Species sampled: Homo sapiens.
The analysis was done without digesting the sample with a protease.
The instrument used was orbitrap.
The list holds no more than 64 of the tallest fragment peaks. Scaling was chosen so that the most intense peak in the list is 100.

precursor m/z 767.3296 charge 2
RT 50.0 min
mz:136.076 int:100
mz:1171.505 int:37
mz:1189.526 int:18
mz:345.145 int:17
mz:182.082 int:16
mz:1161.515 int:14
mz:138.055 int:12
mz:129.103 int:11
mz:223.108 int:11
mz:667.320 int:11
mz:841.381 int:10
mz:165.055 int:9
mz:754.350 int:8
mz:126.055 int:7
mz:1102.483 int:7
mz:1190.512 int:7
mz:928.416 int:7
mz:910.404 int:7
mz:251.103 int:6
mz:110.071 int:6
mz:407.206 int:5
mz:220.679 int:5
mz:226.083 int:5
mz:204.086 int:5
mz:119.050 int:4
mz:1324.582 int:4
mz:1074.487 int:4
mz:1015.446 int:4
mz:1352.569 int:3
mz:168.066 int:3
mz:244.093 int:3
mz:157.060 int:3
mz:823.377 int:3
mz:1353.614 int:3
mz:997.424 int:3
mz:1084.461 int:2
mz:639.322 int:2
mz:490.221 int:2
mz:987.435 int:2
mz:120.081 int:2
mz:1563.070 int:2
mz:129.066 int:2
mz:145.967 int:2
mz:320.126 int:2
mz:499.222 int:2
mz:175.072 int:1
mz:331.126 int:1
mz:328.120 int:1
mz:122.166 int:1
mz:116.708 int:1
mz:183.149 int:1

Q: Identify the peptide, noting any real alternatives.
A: RYSPYSSSSSSYY
P(correct): 99%

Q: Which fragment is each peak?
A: Y immonium at 136.076, int. SS-H2O at 157.060, int. SS at 175.072, y1 at 182.082, int. YS-CO at 223.108, int. YS at 251.103, y2 at 345.145, b3 at 407.206, b9-H2O++ at 499.222, a5 at 639.322, b5 at 667.320, b6 at 754.350, b7-H2O at 823.377, b7 at 841.381, b8-H2O at 910.404, b8 at 928.416, b9-H2O at 997.424, b9 at 1015.446, a10 at 1074.487, b10-H2O at 1084.461, b10 at 1102.483, a11 at 1161.515, b11-H2O at 1171.505, b11 at 1189.526, a12 at 1324.582, b12 at 1352.569

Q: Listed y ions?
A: y1 and y2.

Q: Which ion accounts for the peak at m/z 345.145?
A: The ion observed at m/z 345.145 is y2. It represents the last 2 residues (YY), charge 1+.

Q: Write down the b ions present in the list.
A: b3, b5, b6, b7, b8, b9, b10, b11 and b12.

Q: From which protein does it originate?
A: Rho GTPase-activating protein 32 (ARHGAP32, A7KAX9), residues 1649 to 1661.